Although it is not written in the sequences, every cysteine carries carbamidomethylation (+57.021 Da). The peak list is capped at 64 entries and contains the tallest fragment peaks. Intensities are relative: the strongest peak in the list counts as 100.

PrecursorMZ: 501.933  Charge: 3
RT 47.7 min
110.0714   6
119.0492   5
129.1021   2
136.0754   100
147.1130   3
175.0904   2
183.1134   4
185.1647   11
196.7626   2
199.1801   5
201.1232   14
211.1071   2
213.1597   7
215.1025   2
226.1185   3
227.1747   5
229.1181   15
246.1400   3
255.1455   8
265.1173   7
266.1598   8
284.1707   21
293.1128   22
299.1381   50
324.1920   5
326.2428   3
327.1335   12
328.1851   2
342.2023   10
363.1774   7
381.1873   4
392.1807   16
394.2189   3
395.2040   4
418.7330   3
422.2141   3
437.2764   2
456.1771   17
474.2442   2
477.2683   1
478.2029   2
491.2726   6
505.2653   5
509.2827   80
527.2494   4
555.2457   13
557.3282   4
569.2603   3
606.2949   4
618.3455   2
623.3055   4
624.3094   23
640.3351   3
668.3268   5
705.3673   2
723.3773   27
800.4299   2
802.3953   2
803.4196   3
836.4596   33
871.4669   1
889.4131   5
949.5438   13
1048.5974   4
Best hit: YYEVILVDPQHK, probability 99%
Modified residues: none
Calculated monoisotopic mass: 1502.7769 Da
Bonds covered: 9 of 11
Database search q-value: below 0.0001
Source protein: Ribosomal protein L15 (SMACR_02458, A0A8S8ZS62)
Residues: 129-140
Precursor neutral mass: 1502.777 Da
Labelled peaks: 110.0714 (Imm-H), 129.1021 (y1-H2O+), 136.0754 (Imm-Y), 147.1130 (y1+), 185.1647 (internal VI-CO), 199.1801 (internal IL-CO), 201.1232 (internal EV-CO), 211.1071 (internal EV-H2O), 213.1597 (internal VI), 215.1025 (internal VD), 226.1185 (internal PQ), 227.1747 (internal IL), 229.1181 (internal EV), 255.1455 (y4++), 265.1173 (internal YE-CO), 266.1598 (y2-H2O+), 284.1707 (y2+), 293.1128 (internal YE), 299.1381 (a2+), 324.1920 (internal EVI-H2O), 326.2428 (internal VIL), 327.1335 (b2+), 328.1851 (internal LVD), 342.2023 (internal EVI), 363.1774 (internal PQH), 392.1807 (internal YEV), 394.2189 (y3-H2O+), 395.2040 (y3-NH3+), 418.7330 (y7++), 456.1771 (b3+), 478.2029 (internal DPQH), 491.2726 (y4-H2O+), 505.2653 (internal YEVI), 509.2827 (y4+), 527.2494 (a4+), 555.2457 (b4+), 606.2949 (y5-H2O+), 624.3094 (y5+), 640.3351 (a5+), 668.3268 (b5+), 705.3673 (y6-H2O+), 723.3773 (y6+), 836.4596 (y7+), 949.5438 (y8+)

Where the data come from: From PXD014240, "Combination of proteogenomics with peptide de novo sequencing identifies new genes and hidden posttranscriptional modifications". The sample originates from Sordaria macrospora. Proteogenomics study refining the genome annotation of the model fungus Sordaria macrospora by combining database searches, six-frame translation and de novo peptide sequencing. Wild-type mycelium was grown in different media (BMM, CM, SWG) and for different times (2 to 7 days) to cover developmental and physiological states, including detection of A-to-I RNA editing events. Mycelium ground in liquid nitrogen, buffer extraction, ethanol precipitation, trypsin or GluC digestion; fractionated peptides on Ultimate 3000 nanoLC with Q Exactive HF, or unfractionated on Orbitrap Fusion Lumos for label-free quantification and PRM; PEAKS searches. Conditions of this sample: strain: R19027 (wild type); genotype: wild type; genome: PRJNA391581; material: mycelium; time: 7 days; medium: BMM liquid medium; method: trypsin digestion, pH 8. Cleaved with trypsin.